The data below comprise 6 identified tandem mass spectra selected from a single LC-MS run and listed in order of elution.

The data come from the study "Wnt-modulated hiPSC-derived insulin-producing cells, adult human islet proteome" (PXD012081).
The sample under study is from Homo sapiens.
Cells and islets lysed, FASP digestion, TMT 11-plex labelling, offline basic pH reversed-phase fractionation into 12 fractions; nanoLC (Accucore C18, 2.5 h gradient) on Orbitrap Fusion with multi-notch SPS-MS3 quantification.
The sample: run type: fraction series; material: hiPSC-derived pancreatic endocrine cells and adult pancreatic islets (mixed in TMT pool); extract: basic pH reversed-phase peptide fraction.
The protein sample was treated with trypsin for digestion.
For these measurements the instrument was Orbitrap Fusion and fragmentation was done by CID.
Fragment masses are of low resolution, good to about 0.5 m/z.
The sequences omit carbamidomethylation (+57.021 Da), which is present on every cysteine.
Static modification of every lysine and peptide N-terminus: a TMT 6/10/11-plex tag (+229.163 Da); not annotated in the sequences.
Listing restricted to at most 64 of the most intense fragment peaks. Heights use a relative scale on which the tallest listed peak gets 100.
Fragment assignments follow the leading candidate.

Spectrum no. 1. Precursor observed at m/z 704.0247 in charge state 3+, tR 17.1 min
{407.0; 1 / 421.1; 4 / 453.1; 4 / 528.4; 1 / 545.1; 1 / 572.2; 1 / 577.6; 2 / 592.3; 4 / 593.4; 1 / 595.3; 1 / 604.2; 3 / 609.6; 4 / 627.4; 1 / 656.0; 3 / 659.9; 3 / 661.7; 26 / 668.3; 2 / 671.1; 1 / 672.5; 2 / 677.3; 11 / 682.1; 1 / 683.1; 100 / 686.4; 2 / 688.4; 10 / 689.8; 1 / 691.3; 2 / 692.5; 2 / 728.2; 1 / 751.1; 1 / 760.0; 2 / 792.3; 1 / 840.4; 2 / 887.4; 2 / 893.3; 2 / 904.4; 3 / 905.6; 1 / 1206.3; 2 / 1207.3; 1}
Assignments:
* 421.1 = y3
* 592.3 = y5
* 604.2 = y11²⁺
* 904.4 = b6
* 609.6 = b9²⁺
* 659.9 = b10²⁺
* 760.0 = b12²⁺
* 688.4 = b4-NH3
* 677.3 = a4
* 593.4 = y5 13C
Best candidate: RM[Oxidation]TAAQPSETTVGNM[Oxidation]VR - highly likely, 90%
Elemental formula: C82[13C]4H149N26[15N]O30S2
Calculated monoisotopic mass: 2109.0510 Da
Bond coverage: 5 of 16
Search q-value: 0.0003
Taxon: Homo sapiens
Neutral mass: 2109.052 Da

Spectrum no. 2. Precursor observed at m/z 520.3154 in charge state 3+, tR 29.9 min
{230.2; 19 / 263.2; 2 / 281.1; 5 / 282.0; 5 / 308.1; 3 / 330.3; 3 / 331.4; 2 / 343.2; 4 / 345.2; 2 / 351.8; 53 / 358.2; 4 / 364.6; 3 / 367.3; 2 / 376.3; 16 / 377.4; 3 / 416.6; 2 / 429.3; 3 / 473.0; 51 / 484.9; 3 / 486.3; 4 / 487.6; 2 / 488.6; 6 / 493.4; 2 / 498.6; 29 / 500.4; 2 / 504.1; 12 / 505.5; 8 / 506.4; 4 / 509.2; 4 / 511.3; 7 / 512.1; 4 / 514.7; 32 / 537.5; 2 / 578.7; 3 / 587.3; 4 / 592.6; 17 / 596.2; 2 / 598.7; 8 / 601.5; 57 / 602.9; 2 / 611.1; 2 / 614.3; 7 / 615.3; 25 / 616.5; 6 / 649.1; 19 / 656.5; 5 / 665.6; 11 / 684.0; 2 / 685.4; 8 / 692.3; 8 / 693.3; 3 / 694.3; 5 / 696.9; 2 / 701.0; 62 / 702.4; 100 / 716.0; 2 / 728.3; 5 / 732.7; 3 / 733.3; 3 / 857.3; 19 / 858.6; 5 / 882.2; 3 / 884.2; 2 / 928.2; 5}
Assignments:
* 376.3 = y1
* 702.4 = y4
* 351.8 = y4²⁺
* 473.0 = y6²⁺
* 601.5 = y8²⁺
* 486.3 = b2
* 615.3 = b3
* 728.3 = b4
* 364.6 = b4²⁺
* 857.3 = b5
* 614.3 = y3-NH3
* 685.4 = y4-NH3
* 505.5 = b7-H2O²⁺
* 587.3 = a3
* 592.6 = b8²⁺ or y8-H2O²⁺
* 377.4 = y1 13C
Best candidate: QQELEAVRK - almost certain, 99%
Elemental formula: C62[13C]8H121N17[15N]2O20
Calculated monoisotopic mass: 1557.9244 Da
Bond coverage: 6 of 8
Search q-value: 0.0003
Taxon: Homo sapiens
Neutral mass: 1557.924 Da

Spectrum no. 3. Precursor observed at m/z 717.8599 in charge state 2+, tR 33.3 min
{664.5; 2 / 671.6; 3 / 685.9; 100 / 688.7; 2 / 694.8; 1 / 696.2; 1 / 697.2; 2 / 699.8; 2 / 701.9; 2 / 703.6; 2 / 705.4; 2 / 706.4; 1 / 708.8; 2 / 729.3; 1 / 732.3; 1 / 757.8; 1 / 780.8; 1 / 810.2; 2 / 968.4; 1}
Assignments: -
Best candidate: M[Oxidation]TVEYVYER - highly likely, 90%
Elemental formula: C61[13C]4H100N13[15N]O20S
Calculated monoisotopic mass: 1433.7064 Da
Bond coverage: 0 of 8
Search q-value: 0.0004
Taxon: Homo sapiens
Neutral mass: 1433.705 Da

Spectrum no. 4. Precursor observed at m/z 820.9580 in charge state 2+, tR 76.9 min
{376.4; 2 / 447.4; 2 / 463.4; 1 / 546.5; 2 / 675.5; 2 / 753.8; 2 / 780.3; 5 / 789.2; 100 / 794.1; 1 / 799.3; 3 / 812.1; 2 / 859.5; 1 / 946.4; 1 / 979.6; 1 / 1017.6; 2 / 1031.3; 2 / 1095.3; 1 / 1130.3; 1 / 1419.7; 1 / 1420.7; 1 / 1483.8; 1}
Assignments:
* 376.4 = y1
* 447.4 = y2
* 546.5 = y3
* 675.5 = y4
* 812.1 = precursor-H2O²⁺
Best candidate: GM[Oxidation]FNSALEVAK - highly likely, 90%
Elemental formula: C67[13C]8H123N15[15N]2O21S
Calculated monoisotopic mass: 1639.9009 Da
Bond coverage: 4 of 10
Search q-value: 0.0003
Taxon: Homo sapiens
Neutral mass: 1639.901 Da

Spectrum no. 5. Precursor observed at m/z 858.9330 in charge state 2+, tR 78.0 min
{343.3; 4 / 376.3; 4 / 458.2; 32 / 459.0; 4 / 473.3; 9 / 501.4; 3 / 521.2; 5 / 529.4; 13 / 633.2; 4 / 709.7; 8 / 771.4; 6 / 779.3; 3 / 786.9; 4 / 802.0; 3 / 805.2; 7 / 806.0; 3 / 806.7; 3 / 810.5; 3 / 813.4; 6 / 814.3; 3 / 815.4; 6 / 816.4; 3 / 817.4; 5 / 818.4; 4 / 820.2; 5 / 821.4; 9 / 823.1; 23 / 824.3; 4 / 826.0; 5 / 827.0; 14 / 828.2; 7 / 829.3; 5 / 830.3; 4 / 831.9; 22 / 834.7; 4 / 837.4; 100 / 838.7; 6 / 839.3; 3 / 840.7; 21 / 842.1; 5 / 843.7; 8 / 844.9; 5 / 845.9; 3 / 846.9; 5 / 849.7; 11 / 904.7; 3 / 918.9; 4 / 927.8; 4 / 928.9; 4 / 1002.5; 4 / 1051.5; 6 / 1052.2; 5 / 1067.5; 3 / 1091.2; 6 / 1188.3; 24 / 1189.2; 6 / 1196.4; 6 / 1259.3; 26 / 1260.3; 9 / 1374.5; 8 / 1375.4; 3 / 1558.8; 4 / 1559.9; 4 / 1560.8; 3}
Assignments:
* 521.2 = y3
* 1091.2 = y9
* 1188.3 = y10
* 1259.3 = y11
* 1374.5 = y12
* 458.2 = b2
* 529.4 = b3
* 1067.5 = b9
* 1196.4 = b10
* 849.7 = precursor-H2O²⁺
* 1189.2 = y10 13C
* 1260.3 = y11 13C
* 1375.4 = y12 13C
Best candidate: IDAPPSASVEWCR - almost certain, 99%
Elemental formula: C72[13C]4H118N19[15N]O23S
Calculated monoisotopic mass: 1715.8504 Da
Bond coverage: 6 of 12
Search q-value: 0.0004
Taxon: Homo sapiens
Neutral mass: 1715.851 Da

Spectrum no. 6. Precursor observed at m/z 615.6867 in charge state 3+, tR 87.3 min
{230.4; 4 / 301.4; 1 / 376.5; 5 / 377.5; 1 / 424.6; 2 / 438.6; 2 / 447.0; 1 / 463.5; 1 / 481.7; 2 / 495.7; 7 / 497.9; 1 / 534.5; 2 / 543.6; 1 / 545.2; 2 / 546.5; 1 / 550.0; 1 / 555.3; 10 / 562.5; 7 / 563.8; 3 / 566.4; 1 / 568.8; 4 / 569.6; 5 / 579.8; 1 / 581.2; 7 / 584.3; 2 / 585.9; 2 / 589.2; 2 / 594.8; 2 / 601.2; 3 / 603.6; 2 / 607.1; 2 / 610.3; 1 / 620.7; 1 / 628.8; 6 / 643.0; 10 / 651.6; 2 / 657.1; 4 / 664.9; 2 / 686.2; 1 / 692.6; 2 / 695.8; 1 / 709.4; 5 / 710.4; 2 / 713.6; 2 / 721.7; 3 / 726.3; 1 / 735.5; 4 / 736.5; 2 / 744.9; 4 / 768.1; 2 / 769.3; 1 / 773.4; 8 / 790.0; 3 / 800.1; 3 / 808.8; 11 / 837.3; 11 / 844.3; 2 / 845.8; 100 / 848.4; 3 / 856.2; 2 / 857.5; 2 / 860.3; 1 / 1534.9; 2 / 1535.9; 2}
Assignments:
* 376.5 = y1
* 562.5 = y2
* 709.4 = y3
* 664.9 = y6²⁺
* 744.9 = y7²⁺
* 495.7 = b5²⁺
* 568.8 = b6²⁺
* 692.6 = y3-NH3
* 377.5 = y1 13C
* 710.4 = y3 13C
Best candidate: AGCKNFFWK - highly likely, 90%
Elemental formula: C79[13C]12H136N17[15N]3O18S
Calculated monoisotopic mass: 1844.0376 Da
Bond coverage: 6 of 8
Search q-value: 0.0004
Taxon: Homo sapiens
Neutral mass: 1844.038 Da